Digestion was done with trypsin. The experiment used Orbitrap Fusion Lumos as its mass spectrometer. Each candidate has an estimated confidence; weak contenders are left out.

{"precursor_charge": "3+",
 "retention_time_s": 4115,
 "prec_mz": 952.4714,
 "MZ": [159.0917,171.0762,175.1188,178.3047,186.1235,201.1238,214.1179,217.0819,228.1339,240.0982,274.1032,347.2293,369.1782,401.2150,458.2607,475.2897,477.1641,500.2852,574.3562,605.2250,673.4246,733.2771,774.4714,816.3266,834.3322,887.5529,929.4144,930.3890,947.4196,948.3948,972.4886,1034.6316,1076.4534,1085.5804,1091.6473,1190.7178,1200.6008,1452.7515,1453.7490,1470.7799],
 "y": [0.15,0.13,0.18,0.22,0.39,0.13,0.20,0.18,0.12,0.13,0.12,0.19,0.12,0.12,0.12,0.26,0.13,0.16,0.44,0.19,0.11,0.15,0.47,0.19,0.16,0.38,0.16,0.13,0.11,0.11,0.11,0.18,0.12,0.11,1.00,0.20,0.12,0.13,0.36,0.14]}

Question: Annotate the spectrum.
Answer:
y3 347.2293
y4 475.2897
y5 574.3562
y6 673.4246
y7 774.4714
y8 887.5529
y9 1034.6316
y10 1091.6473
y11 1190.7178
b2 217.0819
b4 477.1641
b5 605.2250
b6 733.2771
b7 834.3322
b8 947.4196
b9 1076.4534
y4-NH3 458.2607
b7-H2O 816.3266
b8-H2O 929.4144
b8-NH3 930.3890
TV internal 201.1238
VQ internal 228.1339
SDA internal 274.1032

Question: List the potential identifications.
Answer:
1. TDMEQQTIEGASTSDAVGFITVVQSLK, high, 99%